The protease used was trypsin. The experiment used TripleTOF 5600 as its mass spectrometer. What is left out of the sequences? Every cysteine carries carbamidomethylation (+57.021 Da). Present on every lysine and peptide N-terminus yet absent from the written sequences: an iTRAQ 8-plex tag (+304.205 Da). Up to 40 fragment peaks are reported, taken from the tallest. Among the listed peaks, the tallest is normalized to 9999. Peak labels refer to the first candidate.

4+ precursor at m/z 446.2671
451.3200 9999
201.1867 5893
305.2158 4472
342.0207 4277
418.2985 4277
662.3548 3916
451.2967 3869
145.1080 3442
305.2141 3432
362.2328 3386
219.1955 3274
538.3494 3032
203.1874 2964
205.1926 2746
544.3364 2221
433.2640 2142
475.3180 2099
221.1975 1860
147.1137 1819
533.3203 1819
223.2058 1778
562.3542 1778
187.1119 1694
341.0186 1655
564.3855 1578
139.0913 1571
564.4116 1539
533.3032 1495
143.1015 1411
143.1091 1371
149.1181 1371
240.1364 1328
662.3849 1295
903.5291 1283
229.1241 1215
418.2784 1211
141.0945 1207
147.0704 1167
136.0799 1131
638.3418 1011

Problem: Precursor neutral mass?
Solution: That works out to 1781.039 Da: (m/z − 1.00728) × 4.

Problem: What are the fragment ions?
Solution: 451.32 is y1, 538.35 is y2, 418.30 is b1, 475.32 is b2, 562.35 is b3, 544.34 is b3-H2O, 305.21 is whole tag

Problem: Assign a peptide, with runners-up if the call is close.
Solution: IGSLIDVNQSK, probability 0.99

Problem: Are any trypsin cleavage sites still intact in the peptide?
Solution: None present.